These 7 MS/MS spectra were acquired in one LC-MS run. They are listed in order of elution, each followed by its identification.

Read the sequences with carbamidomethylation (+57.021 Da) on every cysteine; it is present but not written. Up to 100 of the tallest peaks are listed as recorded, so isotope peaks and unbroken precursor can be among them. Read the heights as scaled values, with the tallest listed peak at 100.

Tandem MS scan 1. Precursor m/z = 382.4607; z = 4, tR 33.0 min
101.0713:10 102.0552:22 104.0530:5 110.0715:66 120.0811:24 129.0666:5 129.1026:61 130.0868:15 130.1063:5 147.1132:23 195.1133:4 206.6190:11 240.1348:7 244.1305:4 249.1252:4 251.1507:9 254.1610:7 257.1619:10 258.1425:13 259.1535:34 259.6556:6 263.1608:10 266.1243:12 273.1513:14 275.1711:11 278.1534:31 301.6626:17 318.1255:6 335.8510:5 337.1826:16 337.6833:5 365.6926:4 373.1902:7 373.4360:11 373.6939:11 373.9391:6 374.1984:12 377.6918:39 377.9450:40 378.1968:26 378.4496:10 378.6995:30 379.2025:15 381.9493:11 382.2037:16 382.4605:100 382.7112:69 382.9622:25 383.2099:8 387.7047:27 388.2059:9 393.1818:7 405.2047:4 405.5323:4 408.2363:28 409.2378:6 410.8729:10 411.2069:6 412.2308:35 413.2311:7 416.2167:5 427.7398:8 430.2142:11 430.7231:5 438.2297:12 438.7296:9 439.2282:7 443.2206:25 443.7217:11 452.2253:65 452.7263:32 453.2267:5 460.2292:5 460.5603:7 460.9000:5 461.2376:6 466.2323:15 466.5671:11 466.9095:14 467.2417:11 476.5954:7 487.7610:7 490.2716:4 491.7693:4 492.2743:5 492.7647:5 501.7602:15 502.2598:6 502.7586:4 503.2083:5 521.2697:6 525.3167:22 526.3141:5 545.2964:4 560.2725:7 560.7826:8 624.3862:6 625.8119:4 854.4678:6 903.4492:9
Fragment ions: 147.11 [y(1)], 275.17 [y(2)], 412.23 [y(3)], 206.62 [y(3) 2+], 525.32 [y(4)], 263.16 [y(4) 2+], 624.39 [y(5)], 854.47 [y(7)], 427.74 [y(7) 2+], 491.77 [y(9) 2+], 254.16 [b(2)], 408.24 [b(4)], 545.30 [b(5)], 273.15 [b(5) 2+], 301.66 [b(6) 2+], 337.18 [b(7) 2+], 387.70 [b(8) 2+], 903.45 [b(9)], 452.23 [b(9) 2+], 501.76 [b(10) 2+], 129.10 [y(1)-H2O], 130.09 [y(1)-NH3], 257.16 [y(2)-H2O], 258.14 [y(2)-NH3], 443.22 [b(9)-H2O 2+], 382.46 [precursor 4+], 129.07 [int. GA], 195.11 [int. PP], 251.15 [int. LH], 266.12 [int. HQ], 101.07 [Imm-Q], 102.06 [Imm-E], 110.07 [Imm-H], 130.11 [y(1)-H2O M+1], 337.68 [b(7) 2+ M+1], 382.71 [precursor 4+ M+1], 382.96 [precursor 4+ M+2], 383.21 [precursor 4+ M+3], 388.21 [b(8) 2+ M+1], 409.24 [b(4) M+1], 413.23 [y(3) M+1], 443.72 [b(9)-H2O 2+ M+1], 452.73 [b(9) 2+ M+1], 453.23 [b(9) 2+ M+2], 492.27 [y(9) 2+ M+1], 502.26 [b(10) 2+ M+1], 502.76 [b(10) 2+ M+2]
Assignment: RPPGHGATEVLHQK [near certain, 99%]

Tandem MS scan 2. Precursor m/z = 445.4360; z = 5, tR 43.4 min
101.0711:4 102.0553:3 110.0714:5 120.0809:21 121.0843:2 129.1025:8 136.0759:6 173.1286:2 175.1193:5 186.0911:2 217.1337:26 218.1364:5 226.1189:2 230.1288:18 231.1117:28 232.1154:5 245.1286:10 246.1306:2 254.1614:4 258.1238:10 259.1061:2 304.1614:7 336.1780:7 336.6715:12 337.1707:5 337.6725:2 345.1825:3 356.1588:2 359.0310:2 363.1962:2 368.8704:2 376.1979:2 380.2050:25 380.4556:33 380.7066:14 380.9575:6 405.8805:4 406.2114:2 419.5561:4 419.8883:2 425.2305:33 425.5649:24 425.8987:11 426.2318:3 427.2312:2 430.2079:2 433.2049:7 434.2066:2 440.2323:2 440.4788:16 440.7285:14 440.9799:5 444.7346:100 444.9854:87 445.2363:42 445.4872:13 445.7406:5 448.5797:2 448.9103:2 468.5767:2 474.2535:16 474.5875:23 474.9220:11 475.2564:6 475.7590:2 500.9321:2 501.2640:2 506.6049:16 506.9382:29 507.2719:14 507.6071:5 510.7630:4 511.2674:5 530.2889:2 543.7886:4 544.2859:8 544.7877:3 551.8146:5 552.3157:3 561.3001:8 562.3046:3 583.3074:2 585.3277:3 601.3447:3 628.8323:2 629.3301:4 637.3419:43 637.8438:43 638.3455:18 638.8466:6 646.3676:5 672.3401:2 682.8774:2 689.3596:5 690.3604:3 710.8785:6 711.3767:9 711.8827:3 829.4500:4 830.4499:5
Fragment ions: 551.81 [y(10) 2+], 601.34 [y(11) 2+], 682.88 [y(12) 2+], 230.13 [b(4) 2+], 430.21 [b(8) 2+], 129.10 [y(1)-H2O], 101.07 [Imm-Q], 102.06 [Imm-E], 110.07 [Imm-H], 136.08 [Imm-Y], 552.32 [y(10) 2+ M+1]
Assignment: HHLAEAAEYVGQKTKEVGQK [very likely, 90%]

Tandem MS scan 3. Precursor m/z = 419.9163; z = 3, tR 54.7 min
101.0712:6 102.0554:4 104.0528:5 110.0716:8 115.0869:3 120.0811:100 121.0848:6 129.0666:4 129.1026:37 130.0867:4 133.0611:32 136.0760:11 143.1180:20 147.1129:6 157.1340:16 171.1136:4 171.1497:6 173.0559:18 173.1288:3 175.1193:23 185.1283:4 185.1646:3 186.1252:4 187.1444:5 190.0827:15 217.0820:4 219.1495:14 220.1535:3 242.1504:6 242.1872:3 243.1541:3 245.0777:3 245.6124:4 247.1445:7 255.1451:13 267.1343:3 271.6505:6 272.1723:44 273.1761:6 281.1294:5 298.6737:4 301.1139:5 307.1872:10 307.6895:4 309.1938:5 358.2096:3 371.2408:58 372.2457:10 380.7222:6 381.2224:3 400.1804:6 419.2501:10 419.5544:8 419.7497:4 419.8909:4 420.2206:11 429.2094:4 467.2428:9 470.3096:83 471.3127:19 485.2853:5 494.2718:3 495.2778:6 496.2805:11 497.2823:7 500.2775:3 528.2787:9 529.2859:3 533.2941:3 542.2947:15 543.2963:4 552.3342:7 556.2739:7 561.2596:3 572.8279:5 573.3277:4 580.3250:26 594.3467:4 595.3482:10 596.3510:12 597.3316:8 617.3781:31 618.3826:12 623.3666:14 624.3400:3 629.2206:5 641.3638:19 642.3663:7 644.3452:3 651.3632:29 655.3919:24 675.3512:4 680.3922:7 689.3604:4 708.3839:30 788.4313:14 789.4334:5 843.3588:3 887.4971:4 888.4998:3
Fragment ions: 175.12 [y(1)], 272.17 [y(2)], 371.24 [y(3)], 186.13 [y(3) 2+], 470.31 [y(4)], 617.38 [y(5)], 309.19 [y(5) 2+], 572.83 [y(10) 2+], 242.19 [b(2)], 542.29 [b(5)], 271.65 [b(5) 2+], 641.36 [b(6)], 788.43 [b(7)], 887.50 [b(8)], 255.15 [y(2)-NH3], 624.34 [b(6)-NH3], 173.06 [int. GD], 219.15 [int. VF-CO], 247.14 [int. VF], 301.11 [int. QGD], 400.18 [int. QGDV], 429.21 [int. KQGD], 101.07 [Imm-Q], 120.08 [Imm-F], 121.08 [Imm-F M+1], 220.15 [int. VF-CO M+1], 273.18 [y(2) M+1], 372.25 [y(3) M+1], 471.31 [y(4) M+1], 543.30 [b(5) M+1], 573.33 [y(10) 2+ M+1], 618.38 [y(5) M+1], 642.37 [b(6) M+1], 789.43 [b(7) M+1], 888.50 [b(8) M+1]
Assignment: IKQGDVFVVPR [near certain, 99%]

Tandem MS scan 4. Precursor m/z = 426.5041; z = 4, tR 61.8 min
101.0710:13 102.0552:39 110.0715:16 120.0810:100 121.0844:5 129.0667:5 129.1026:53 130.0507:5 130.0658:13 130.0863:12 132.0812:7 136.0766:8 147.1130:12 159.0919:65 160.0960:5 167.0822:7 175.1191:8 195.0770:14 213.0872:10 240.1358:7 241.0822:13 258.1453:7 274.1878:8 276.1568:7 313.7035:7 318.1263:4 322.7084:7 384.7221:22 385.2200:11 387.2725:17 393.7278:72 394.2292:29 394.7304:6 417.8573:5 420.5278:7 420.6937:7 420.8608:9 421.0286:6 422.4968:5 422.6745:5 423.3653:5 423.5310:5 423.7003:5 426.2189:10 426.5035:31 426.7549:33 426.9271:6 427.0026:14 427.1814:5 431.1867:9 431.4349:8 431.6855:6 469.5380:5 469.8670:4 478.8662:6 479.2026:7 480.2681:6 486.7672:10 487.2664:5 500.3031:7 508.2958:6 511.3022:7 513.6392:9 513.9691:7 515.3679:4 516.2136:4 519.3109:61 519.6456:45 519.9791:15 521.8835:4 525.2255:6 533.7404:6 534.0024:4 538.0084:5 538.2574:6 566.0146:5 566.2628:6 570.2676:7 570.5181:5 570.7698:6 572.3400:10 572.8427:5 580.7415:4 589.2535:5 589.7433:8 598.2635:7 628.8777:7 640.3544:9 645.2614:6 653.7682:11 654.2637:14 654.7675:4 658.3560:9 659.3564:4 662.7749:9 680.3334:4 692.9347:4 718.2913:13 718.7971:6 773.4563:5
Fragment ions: 175.12 [y(1)], 274.19 [y(2)], 387.27 [y(3)], 515.37 [y(4)], 322.71 [y(5) 2+], 773.46 [y(6)], 508.30 [y(8) 2+], 572.34 [y(9) 2+], 628.88 [y(10) 2+], 692.93 [y(11) 2+], 500.30 [y(12) 3+], 519.31 [y(13) 3+], 313.70 [y(5)-H2O 2+], 426.50 [precursor 4+], 102.06 [Imm-E], 120.08 [Imm-F], 121.08 [Imm-F M+1], 426.75 [precursor 4+ M+1], 427.00 [precursor 4+ M+2], 519.65 [y(13) 3+ M+1], 519.98 [y(13) 3+ M+2], 572.84 [y(9) 2+ M+1]
Assignment: FGNKLKEIEEKLVR [near certain, 99%]

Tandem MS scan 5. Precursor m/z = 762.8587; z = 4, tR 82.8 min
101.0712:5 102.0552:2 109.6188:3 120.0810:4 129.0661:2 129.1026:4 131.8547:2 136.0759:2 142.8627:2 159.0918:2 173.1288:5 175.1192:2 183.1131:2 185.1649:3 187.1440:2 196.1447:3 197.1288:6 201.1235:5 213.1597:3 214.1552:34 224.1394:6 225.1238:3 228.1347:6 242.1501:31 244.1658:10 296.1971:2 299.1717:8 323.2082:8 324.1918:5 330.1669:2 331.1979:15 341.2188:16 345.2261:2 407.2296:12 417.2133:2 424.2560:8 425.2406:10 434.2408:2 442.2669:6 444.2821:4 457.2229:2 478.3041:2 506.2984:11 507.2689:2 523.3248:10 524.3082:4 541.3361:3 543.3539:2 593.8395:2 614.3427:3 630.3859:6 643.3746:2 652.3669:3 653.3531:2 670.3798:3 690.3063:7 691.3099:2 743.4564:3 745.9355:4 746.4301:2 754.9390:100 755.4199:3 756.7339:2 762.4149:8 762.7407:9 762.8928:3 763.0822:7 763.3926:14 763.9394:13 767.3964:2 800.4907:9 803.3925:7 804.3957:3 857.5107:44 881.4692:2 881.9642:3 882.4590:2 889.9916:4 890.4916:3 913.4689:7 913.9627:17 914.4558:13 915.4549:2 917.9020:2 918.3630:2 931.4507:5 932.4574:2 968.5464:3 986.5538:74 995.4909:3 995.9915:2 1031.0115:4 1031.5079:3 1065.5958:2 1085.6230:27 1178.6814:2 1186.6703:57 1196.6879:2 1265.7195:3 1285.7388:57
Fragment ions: 175.12 [y(1)], 345.23 [y(3)], 690.31 [y(6)], 803.39 [y(7)], 931.45 [y(8)], 213.16 [b(2)], 917.90 [b(15) 2+], 457.22 [y(8)-H2O 2+], 185.16 [a(2)], 101.07 [Imm-Q], 102.06 [Imm-E], 120.08 [Imm-F], 691.31 [y(6) M+1], 804.40 [y(7) M+1], 932.46 [y(8) M+1]
Assignment: LVFCPQQAEDNKCEDIGIQIDDDGIR [very likely, 90%]

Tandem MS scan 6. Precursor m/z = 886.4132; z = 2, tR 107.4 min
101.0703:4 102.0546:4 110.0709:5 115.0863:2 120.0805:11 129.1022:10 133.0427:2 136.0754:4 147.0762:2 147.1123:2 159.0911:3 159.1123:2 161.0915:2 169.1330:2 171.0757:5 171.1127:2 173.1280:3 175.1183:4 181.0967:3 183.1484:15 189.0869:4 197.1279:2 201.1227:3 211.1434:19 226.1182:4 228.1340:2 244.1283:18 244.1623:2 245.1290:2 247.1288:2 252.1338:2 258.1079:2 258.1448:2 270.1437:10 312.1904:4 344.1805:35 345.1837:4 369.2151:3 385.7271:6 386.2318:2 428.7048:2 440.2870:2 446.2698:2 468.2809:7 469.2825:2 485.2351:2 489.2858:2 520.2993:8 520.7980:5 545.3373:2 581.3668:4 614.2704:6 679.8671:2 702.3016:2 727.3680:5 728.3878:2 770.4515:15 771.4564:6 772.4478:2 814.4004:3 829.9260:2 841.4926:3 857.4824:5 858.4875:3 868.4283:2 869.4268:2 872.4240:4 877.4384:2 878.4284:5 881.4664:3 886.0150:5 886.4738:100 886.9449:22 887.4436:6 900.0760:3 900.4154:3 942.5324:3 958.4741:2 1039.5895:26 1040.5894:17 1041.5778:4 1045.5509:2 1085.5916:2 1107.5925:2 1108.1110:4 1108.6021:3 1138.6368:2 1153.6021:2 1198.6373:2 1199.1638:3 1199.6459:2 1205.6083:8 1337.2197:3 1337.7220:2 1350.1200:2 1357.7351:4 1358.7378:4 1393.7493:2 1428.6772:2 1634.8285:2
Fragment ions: 247.13 [y(2)], 344.18 [y(3)], 485.24 [b(4)], 614.27 [b(5)], 727.37 [b(6)], 814.40 [b(7)], 1428.68 [b(13)], 201.12 [a(2)], 101.07 [Imm-Q], 102.05 [Imm-E], 345.18 [y(3) M+1]
Assignment: DLQQEISDGDVEVPLD [very likely, 90%]

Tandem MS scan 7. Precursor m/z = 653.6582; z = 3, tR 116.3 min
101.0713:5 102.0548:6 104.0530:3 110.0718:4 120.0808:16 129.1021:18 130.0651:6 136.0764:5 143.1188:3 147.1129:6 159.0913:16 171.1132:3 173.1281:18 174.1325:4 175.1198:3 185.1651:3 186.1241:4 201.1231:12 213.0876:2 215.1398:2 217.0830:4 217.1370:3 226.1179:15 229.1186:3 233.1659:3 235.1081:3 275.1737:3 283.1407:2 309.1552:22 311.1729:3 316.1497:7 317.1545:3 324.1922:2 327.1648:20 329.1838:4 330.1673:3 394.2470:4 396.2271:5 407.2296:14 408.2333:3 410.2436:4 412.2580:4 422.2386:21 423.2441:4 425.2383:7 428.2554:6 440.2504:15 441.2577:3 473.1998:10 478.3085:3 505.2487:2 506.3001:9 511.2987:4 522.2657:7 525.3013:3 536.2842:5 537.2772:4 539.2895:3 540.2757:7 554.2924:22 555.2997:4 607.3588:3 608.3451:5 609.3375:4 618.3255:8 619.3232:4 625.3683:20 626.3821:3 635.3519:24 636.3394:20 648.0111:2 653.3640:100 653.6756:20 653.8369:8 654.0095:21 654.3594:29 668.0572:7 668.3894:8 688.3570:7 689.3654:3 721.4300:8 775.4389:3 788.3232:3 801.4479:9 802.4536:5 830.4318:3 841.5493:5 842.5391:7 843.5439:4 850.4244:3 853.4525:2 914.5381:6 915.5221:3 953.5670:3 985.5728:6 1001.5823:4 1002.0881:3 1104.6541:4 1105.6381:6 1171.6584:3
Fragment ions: 147.11 [y(1)], 275.17 [y(2)], 688.36 [y(6)], 801.45 [y(7)], 914.54 [y(8)], 985.57 [y(9)], 1171.66 [y(10)], 217.08 [b(2)], 788.32 [b(7)], 129.10 [y(1)-H2O], 428.26 [y(4)-NH3], 101.07 [Imm-Q], 102.05 [Imm-E], 159.09 [Imm-W], 689.37 [y(6) M+1], 802.45 [y(7) M+1]
Assignment: TDSSNPWWALLENAVQK [very likely, 90%]

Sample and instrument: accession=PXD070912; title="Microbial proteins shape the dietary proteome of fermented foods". Metaproteomic survey of 17 fermented foods, each analysed in triplicate, to measure how much microbial protein contributes to the food proteome. This subset holds three tempeh runs. Bead-beating lysis in 5% SDS, S-Trap digestion with trypsin, 1 µg peptides on 75 cm PepMap C18 nanoLC, 140 min gradient, Orbitrap Exploris 480 DDA top-15. Sample conditions: material: tempeh; extract: SDS lysate, S-Trap tryptic peptides. Protein cleavage by trypsin. Precursors were fragmented using HCD; instrument: Orbitrap Exploris 480.